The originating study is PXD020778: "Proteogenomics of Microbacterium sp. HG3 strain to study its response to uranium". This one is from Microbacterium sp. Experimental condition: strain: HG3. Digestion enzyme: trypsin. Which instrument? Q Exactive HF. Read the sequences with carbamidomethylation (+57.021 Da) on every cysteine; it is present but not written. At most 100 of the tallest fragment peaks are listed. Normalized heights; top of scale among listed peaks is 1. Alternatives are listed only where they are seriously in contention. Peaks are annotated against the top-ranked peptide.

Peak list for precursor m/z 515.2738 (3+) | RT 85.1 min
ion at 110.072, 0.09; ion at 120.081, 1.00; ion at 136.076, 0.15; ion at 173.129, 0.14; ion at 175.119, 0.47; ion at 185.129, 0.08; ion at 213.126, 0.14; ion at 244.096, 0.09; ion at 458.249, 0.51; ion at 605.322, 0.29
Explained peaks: Imm-F = 120.081 | y1 = 175.119 | int(AL) = 185.129 | y3 = 458.249 | y4 = 605.322
Candidate: AAQLNEAGALFPWR, uncertain, 60%
Precursor neutral mass: 1542.800 Da